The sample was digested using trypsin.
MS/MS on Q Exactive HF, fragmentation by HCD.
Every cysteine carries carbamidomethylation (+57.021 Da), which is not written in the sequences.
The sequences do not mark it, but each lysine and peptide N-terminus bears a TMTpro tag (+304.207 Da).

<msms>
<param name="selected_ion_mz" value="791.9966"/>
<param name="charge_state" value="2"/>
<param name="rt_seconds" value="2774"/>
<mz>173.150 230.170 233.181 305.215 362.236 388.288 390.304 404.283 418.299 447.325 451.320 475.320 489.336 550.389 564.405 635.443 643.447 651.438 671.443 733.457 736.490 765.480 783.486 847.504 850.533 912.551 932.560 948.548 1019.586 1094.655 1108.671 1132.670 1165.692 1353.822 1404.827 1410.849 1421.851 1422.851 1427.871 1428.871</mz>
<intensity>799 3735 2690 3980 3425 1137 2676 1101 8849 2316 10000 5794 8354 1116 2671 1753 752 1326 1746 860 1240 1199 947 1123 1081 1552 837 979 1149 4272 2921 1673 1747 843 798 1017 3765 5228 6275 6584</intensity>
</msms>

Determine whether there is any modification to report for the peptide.
None.

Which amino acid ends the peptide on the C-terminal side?
Lysine [K].

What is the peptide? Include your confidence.
LAPFNTALK
Assignment confidence: 0.99

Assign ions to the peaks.
305.215 intact tag, 390.304 a1, 418.299 b1, 451.320 y1, 489.336 b2, 564.405 y2, 635.443 y3, 733.457 b4, 736.490 y4, 783.486 parent-NH3^2, 847.504 b5, 850.533 y5, 948.548 b6, 1019.586 b7, 1094.655 y7, 1132.670 b8, 1165.692 y8

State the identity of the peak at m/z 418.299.
The identity of the m/z 418.299 peak is b1: the first residue (L), charge 1+.

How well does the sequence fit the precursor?
The theoretical value, m/z 791.9943, yields a relative error of +3.0 ppm.

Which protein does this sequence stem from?
Aminoacyl tRNA synthase complex-interacting multifunctional protein 2 (AIMP2, Q13155), residues 309 to 317.

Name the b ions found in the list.
b1, b2, b4, b5, b6, b7 and b8.